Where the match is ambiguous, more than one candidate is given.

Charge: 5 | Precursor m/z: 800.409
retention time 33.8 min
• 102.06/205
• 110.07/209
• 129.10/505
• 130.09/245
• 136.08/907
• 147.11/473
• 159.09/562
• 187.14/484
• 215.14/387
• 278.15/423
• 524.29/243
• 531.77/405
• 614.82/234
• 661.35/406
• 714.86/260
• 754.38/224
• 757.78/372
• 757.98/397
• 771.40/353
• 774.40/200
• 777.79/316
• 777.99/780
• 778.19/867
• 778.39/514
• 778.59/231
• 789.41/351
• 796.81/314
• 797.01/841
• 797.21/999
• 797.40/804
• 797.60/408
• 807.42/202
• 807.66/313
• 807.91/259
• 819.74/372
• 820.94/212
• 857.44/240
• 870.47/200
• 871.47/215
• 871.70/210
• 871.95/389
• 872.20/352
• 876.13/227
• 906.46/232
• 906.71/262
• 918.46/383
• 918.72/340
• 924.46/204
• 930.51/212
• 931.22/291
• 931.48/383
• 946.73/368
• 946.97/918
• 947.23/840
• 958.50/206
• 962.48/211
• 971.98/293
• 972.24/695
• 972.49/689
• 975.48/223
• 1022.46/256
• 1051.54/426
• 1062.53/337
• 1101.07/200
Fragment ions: y1 +K = 147.11, y2 +M = 278.15, y4 +FV = 524.29, y5 +H = 661.35, y6 +Q = 789.41, y8 +SW = 1062.53, y8²⁺ = 531.77, y21³⁺ = 819.74, y22³⁺ +I = 857.44, y25³⁺ +DEA = 962.48, y34⁵⁺ = 777.79, b2 +IT = 215.14, b7 = 871.47, b11²⁺ = 614.82, b13²⁺ +EA = 714.86, b14²⁺ +I = 771.40, b15²⁺ +V = 820.94, b16²⁺ +V = 870.47, y1-H2O = 129.10, y1-NH3 = 130.09, a2 = 187.14, precursor-H2O⁵⁺ = 796.81, precursor-NH3⁵⁺ = 797.01, imm. E = 102.06, imm. H = 110.07, imm. Y = 136.08, imm. W = 159.09, y34⁵⁺ 13C = 777.99, y34⁵⁺ 13C2 = 778.19, y34⁵⁺ 13C3 = 778.39, precursor-NH3⁵⁺ 13C = 797.21, precursor-NH3⁵⁺ 13C2 = 797.40, precursor-NH3⁵⁺ 13C3 = 797.60
Candidate sequences:
1. ITNWKEVGGKDEAIVVISRDTSSGTYESWQHFVMK [high]
Mods: none; Elemental formula: C178H273N47O56S; Intensity explained: 57%; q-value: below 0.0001; Protein's organism: Nitratidesulfovibrio vulgaris; Measured neutral mass: 3997.009 Da; Residues the ladder does not order: N3-V7, G8-K10, E12-A13, I17-E27, S28-W29, F32-V33

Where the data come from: Species listed for the study: Nitratidesulfovibrio vulgaris str. Hildenborough and Methanococcus maripaludis S2. Sample details: material: whole cells; medium: CCMA medium, anaerobic, 37 °C; time: stationary phase. Protease for the digest: trypsin. Tandem mass spectra were obtained on Orbitrap Exploris 480 by means of HCD fragmentation.